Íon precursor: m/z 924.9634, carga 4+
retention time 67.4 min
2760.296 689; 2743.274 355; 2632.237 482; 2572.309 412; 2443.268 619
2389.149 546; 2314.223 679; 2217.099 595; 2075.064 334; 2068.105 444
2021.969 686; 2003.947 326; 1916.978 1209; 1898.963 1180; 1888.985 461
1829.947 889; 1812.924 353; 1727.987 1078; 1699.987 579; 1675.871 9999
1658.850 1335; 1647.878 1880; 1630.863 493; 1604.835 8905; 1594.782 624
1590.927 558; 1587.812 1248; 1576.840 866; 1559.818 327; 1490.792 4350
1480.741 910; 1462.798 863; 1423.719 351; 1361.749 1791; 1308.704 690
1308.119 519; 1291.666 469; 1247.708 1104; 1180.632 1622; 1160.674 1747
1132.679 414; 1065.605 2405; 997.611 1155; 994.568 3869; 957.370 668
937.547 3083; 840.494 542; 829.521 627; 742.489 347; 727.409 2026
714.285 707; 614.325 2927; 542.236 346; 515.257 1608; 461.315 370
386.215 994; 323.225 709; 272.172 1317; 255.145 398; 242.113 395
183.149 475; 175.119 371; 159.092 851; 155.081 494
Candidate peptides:
- (tmtpro)-RPAISPAYSNENAPGSWNGDQDAGPLLVENPR [confident, 99%]
Formula: C154[13C]7H247N45[15N]2O53; Matched intensity: 89%; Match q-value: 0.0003; Source protein: Neuroligin-3 (Nlgn3, Q62889); Organism: Rattus norvegicus; Measured neutral mass: 3695.824 Da; Stretches of unproven order: P2-I4, P6-A7, P14-G15
Fragment assignments:
155.081 int PG
159.092 imm W
175.119 y1
242.113 int PGS
255.145 y2-NH3
272.172 y2
386.215 y3
461.315 b1
515.257 y4
542.236 int PGSWN
614.325 y5
727.409 y6
742.489 b4
829.521 b5
840.494 y7
937.547 y8
994.568 y9
997.611 b7
1065.605 y10
1132.679 a8
1160.674 b8
1180.632 y11
1247.708 b9
1291.666 y12-NH3
1308.119 b22-NH3 2+
1361.749 b10
1423.719 y13
1462.798 a11
1480.741 y14
1490.792 b11
1576.840 a12
1587.812 b12-NH3
1594.782 y15
1604.835 b12
1647.878 a13
1658.850 b13-NH3
1675.871 b13
1812.924 b15-NH3
1829.947 b15
1888.985 a16
1898.963 b16-H2O
1916.978 b16
2003.947 y19-H2O
2021.969 y19
2217.099 b18
2389.149 b20
2632.237 b22
2743.274 b24-NH3
2760.296 b24

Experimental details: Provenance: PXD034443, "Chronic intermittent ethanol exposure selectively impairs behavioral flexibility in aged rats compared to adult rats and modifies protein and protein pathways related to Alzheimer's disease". In terms of species, the sample is from Rattus norvegicus. Recorded for this sample: material: hippocampus; time: young adult (8 weeks old at start); tmt mix: ethanol gavage and water gavage rats; fraction: 18. Digest: trypsin. Analysis was carried out on Q Exactive HF.